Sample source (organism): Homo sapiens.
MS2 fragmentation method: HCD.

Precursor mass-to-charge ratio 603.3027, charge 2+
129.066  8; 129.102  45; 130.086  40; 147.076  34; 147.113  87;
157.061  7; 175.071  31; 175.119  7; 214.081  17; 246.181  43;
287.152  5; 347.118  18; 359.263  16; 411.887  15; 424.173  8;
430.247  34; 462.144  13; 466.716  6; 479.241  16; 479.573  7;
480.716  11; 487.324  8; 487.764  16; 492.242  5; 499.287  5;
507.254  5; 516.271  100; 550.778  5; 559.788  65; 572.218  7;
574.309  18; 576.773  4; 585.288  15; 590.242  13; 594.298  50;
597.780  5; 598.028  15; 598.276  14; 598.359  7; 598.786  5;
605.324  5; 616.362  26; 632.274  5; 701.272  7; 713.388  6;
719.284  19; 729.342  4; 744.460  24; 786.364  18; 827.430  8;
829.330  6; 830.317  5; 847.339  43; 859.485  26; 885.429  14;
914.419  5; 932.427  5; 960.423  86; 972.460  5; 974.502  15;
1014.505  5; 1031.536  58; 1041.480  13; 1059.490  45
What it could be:
1) SSGDDKEQLVK [99%]
Formula: C49H84N14O21
Error: -2.2 ppm
Backbone bonds with an ion: 10 of 10
Protein match: Kunitz-type protease inhibitor 2 (SPINT2, O43291)
Taxon: Homo sapiens
Peak assignments: {"y1": 147.113, "y2": 246.181, "y3": 359.263, "y4": 487.324, "y5": 616.362, "y6": 744.460, "y7": 859.485, "y7²⁺": 430.247, "y8": 974.502, "y8²⁺": 487.764, "y9": 1031.536, "y9²⁺": 516.271, "y10²⁺": 559.788, "b2": 175.071, "b4": 347.118, "b5": 462.144, "b6": 590.242, "b7": 719.284, "b8": 847.339, "b8²⁺": 424.173, "b9": 960.423, "b9²⁺": 480.716, "b10": 1059.490, "y1-H2O": 129.102, "y1-NH3": 130.086, "y5-H2O": 598.359, "y8-NH3²⁺": 479.241, "y9-NH3": 1014.505, "y10-H2O²⁺": 550.778, "b2-H2O": 157.061, "b3-H2O": 214.081, "b7-H2O": 701.272, "b8-H2O": 829.330, "b8-NH3": 830.317, "b10-H2O": 1041.480, "a2": 147.076, "a9": 932.427, "prec-H2O²⁺": 594.298, "internal KEQL": 499.287}